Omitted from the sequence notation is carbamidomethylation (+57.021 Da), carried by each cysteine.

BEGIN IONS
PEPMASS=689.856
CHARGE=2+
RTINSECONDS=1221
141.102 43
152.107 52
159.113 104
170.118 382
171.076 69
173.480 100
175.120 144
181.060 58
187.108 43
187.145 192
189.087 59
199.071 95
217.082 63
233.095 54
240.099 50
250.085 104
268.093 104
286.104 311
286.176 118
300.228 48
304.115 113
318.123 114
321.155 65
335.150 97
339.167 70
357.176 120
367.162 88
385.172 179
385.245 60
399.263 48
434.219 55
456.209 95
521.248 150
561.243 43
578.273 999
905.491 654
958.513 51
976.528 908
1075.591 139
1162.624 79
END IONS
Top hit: ESSVAK[hydroxyisobutyryl]LGSVCR
Certainty: 90%
Lower-ranked matches: nothing close
Modified residues: hydroxyisobutyrylation on K6 | Share of listed intensity explained: 75% | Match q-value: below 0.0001 | Source protein: MOB-like protein phocein (Mob4, Q6PEB6) | Position in protein: 150-161 | Organism: Mus musculus | Neutral mass: 1377.697 Da
Identified fragments: 159.11 int(SV-CO); 175.12 y1; 187.11 int(SV); 189.09 a2; 199.07 b2-H2O; 217.08 b2; 286.10 b3-H2O; 286.18 int(AK[hydroxyisobutyryl]); 304.12 b3; 318.12 y2-NH3; 335.15 y2; 385.17 b4-H2O; 385.25 int(VAK[hydroxyisobutyryl]); 399.26 int(AK[hydroxyisobutyryl]L); 434.22 y3; 456.21 b5-H2O; 521.25 y4; 561.24 y5-NH3; 578.27 y5; 905.49 y7; 958.51 y8-H2O; 976.53 y8; 1075.59 y9; 1162.62 y10

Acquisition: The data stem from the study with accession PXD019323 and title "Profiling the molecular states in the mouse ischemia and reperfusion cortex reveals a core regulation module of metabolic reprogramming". The sample material stems from Mus musculus. Cleavage enzyme: trypsin. Fragmentation was carried out by HCD, with Q Exactive Plus as the instrument.